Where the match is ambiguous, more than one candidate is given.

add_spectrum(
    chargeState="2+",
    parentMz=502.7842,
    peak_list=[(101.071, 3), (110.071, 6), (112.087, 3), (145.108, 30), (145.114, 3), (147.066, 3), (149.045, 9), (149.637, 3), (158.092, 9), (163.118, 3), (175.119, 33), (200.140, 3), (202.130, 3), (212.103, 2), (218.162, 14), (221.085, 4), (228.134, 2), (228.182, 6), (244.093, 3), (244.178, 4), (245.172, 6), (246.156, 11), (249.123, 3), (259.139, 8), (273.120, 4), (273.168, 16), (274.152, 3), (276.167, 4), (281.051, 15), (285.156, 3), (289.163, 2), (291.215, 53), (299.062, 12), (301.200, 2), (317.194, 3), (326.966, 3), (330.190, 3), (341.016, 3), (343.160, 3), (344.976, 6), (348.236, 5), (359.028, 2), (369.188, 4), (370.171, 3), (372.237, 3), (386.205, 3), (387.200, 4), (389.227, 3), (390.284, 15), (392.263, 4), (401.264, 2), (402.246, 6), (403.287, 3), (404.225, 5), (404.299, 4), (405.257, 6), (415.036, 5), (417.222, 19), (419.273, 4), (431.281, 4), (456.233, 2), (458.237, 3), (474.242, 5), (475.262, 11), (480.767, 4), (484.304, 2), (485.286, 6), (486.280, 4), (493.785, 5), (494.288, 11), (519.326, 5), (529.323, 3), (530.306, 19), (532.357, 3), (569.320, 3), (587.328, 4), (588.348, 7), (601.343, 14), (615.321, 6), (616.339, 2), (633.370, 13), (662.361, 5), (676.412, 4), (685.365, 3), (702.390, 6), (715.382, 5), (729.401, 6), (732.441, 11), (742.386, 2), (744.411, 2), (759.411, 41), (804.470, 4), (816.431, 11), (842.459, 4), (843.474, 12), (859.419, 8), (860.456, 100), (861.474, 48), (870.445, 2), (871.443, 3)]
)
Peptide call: (itraq4)-TGNLAQTR (prob. 99%)
Theoretical neutral mass: 1003.5532 Da; Mass error: +0.6 ppm; Intensity explained: 32%; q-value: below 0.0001; Organism: Mus musculus; Order not fixed by the main ion series: none
Peak assignments:
- y7, 759.411
- y1, 175.119
- tag ion, 145.108
- b4, 530.306
- b3, 417.222
- a1, 218.162
- b5, 601.343
- y4, 475.262
- b1, 246.156
- y1-NH3, 158.092
- y2-NH3, 259.139
- y5, 588.348
- b6, 729.401
- y6, 702.390
- y3, 404.225
- y2, 276.167
- y3-NH3, 387.200
- y6-NH3, 685.365
- internal-GNL, 285.156
- a3, 389.227
- imm. Q, 101.071
- y4-NH3, 458.237
- imm. R-NH3, 112.087
- y7-NH3, 742.386

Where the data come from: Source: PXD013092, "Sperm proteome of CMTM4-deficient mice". Organism: Mus musculus. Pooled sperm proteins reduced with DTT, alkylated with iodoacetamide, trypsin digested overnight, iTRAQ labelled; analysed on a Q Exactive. Sample details: material: sperm; itraq mix: Cmtm4 knockout and wild type. Digestion was done with trypsin. Instrument: Q Exactive.